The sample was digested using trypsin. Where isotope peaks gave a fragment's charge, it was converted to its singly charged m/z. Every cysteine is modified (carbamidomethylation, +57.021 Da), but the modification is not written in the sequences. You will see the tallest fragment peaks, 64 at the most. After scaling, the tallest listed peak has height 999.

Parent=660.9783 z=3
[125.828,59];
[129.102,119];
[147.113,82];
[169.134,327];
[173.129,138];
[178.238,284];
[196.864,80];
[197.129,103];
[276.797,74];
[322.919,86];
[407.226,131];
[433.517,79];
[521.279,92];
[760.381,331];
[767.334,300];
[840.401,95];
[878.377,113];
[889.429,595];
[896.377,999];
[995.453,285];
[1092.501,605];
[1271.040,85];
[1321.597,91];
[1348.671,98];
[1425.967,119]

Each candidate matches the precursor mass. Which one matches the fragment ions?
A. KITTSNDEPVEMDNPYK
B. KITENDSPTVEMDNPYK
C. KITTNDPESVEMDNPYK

A

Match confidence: 0.99
Peaks accounted for:
* 147.11 = y1+
* 407.23 = y3+
* 521.28 = y4+
* 767.33 = y6+
* 896.38 = y7+
* 995.45 = y8+
* 1092.50 = y9+
* 760.38 = b7+
* 889.43 = b8+
* 129.10 = y1-H2O+
* 878.38 = y7-H2O+
* 169.13 = internal PV-CO
* 197.13 = internal PV